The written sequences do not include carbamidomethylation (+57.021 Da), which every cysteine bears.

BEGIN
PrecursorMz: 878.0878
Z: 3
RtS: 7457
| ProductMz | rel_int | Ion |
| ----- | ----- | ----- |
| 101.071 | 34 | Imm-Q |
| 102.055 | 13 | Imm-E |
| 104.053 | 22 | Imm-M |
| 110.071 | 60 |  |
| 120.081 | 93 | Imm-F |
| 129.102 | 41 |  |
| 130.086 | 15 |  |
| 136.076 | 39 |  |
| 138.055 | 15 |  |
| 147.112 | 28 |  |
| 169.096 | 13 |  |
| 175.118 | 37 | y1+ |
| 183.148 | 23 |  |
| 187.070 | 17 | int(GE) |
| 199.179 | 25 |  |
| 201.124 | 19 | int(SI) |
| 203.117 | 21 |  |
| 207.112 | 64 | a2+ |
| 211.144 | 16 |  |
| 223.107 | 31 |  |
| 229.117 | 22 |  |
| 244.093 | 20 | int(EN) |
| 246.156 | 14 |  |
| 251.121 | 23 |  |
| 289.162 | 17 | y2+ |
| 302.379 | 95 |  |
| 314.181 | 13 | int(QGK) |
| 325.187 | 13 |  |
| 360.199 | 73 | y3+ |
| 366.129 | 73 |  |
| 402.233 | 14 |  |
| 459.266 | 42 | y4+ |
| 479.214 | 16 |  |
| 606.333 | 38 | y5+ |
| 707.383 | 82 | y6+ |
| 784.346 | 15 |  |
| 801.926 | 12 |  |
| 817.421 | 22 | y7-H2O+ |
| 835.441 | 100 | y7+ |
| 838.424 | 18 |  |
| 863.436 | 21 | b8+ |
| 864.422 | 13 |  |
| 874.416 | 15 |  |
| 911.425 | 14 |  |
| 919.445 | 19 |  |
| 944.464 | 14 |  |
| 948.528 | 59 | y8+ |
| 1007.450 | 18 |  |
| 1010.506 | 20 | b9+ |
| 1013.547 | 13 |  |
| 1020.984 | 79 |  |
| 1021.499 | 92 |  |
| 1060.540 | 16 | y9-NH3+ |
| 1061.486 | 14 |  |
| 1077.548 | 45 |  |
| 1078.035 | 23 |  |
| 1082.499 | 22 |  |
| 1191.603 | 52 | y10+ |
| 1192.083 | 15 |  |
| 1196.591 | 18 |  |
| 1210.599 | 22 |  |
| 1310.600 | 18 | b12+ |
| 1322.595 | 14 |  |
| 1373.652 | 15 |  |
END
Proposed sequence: SFQGKDSIFGENMNELQTFVANR
Estimated confidence: 99%
Mods: none
Chemical formula: C114H174N32O38S
Mass error: +1.1 ppm
Bonds covered: 12 of 22
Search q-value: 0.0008
Organism: Mus musculus

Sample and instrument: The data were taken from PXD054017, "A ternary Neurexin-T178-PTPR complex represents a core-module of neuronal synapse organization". Species listed for the study: Mus musculus and Rattus norvegicus. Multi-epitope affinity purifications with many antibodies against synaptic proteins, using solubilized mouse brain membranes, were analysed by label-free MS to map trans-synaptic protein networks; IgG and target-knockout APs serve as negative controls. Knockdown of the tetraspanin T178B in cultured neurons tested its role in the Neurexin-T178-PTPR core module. Recorded for this sample: material: brain membrane fraction; treatment: none (input membranes); method: Q Exactive HF-X, HCD top25. Cleavage enzyme: trypsin. Ion dissociation was performed by HCD.